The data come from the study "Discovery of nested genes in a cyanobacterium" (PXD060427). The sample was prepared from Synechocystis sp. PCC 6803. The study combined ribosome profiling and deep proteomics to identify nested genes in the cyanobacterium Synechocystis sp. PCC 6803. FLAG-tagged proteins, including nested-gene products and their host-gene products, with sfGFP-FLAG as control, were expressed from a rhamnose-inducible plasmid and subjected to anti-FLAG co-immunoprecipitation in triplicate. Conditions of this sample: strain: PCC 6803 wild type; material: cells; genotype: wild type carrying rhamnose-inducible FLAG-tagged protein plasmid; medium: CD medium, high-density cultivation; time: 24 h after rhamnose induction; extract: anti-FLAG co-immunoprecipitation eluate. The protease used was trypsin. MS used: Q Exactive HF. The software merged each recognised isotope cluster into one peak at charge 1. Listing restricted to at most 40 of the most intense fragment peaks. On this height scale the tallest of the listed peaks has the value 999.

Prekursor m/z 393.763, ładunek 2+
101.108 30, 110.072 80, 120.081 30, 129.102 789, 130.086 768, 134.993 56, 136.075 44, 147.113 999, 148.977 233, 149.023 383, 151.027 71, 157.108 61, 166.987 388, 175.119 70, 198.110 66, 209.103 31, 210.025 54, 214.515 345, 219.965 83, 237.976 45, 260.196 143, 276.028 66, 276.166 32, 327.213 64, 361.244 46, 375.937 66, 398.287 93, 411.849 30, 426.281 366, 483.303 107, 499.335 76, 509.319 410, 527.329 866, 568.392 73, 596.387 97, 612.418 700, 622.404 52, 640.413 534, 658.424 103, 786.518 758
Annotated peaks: [(147.113, "y1"), (260.196, "y2"), (361.244, "y3"), (327.213, "b3"), (426.281, "b4"), (527.329, "b5"), (640.413, "b6"), (129.102, "y1-H2O"), (130.086, "y1-NH3"), (509.319, "b5-H2O"), (622.404, "b6-H2O"), (398.287, "a4"), (499.335, "a5"), (612.418, "a6"), (786.518, "parent"), (101.108, "imm(K)")]
Sequence: RAVVTLK [0.95]
Mods: none; Theoretical neutral mass: 785.5123 Da; Bonds covered: 4 of 6; Protein's organism: Synechocystis sp.; Order not shown by the fragments: R1-V3